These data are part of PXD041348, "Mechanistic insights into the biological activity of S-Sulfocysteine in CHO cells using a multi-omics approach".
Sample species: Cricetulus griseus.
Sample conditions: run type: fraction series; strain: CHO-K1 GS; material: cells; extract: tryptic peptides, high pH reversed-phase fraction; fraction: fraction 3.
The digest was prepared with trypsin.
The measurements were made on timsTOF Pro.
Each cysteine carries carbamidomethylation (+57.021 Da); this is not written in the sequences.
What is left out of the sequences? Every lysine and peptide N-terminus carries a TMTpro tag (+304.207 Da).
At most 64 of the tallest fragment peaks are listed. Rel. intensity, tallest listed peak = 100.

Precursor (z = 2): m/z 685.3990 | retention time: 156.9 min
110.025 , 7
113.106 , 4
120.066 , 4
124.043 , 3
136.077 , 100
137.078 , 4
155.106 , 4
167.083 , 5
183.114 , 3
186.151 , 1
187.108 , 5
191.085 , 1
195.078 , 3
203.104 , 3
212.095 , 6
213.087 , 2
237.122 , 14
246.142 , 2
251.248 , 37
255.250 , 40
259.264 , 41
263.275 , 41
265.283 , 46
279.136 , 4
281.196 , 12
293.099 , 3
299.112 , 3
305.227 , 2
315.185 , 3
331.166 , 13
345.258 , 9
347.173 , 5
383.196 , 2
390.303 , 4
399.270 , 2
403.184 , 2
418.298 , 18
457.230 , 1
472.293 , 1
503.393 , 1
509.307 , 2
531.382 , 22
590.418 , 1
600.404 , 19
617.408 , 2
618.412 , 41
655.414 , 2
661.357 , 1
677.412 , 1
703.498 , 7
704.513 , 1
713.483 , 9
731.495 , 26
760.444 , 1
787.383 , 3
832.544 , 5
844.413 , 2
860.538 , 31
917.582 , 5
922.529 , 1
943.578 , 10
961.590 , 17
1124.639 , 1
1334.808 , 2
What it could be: {"IISLETYNL": 0.99}
Formula: C57[13C]7H105N11[15N]2O19 | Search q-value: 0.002
Explained peaks:
110.025 , 7 [none]
113.106 , 4 [none]
120.066 , 4 [none]
124.043 , 3 [none]
136.077 , 100 [imm(Y)]
137.078 , 4 [none]
155.106 , 4 [none]
167.083 , 5 [none]
183.114 , 3 [none]
186.151 , 1 [none]
187.108 , 5 [none]
191.085 , 1 [none]
195.078 , 3 [none]
203.104 , 3 [none]
212.095 , 6 [none]
213.087 , 2 [none]
237.122 , 14 [none]
246.142 , 2 [y2]
251.248 , 37 [none]
255.250 , 40 [none]
259.264 , 41 [none]
263.275 , 41 [none]
265.283 , 46 [none]
279.136 , 4 [none]
281.196 , 12 [none]
293.099 , 3 [none]
299.112 , 3 [none]
305.227 , 2 [none]
315.185 , 3 [none]
331.166 , 13 [none]
345.258 , 9 [none]
347.173 , 5 [none]
383.196 , 2 [none]
390.303 , 4 [a1]
399.270 , 2 [none]
403.184 , 2 [none]
418.298 , 18 [b1]
457.230 , 1 [none]
472.293 , 1 [none]
503.393 , 1 [a2]
509.307 , 2 [none]
531.382 , 22 [b2]
590.418 , 1 [a3]
600.404 , 19 [b3-H2O]
617.408 , 2 [none]
618.412 , 41 [b3]
655.414 , 2 [none]
661.357 , 1 [none]
677.412 , 1 [none]
703.498 , 7 [a4]
704.513 , 1 [none]
713.483 , 9 [b4-H2O]
731.495 , 26 [b4]
760.444 , 1 [none]
787.383 , 3 [none]
832.544 , 5 [a5]
844.413 , 2 [none]
860.538 , 31 [b5]
917.582 , 5 [none]
922.529 , 1 [none]
943.578 , 10 [b6-H2O]
961.590 , 17 [b6]
1124.639 , 1 [b7]
1334.808 , 2 [none]